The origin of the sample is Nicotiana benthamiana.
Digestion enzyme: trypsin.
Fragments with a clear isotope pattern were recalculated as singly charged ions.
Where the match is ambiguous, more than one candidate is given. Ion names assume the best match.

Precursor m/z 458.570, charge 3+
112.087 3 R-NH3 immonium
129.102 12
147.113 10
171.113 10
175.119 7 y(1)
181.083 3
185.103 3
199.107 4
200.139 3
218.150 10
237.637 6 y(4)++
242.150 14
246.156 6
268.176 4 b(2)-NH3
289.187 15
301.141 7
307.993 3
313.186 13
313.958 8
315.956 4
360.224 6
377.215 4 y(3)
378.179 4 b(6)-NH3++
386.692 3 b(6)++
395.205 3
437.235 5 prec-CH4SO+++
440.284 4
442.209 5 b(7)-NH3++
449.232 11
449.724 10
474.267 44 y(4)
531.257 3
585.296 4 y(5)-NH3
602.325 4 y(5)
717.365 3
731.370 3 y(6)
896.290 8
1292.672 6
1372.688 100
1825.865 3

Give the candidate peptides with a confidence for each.
KRPNM[Oxidation]EQPTTR
Posterior probability: 0.99

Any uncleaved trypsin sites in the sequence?
Total missed: 1 (after K1).

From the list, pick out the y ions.
y1, y3, y4, y5 and y6.

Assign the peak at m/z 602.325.
m/z 602.325 is identified as y(5), representing the last 5 residues (QPTTR), charge 1+.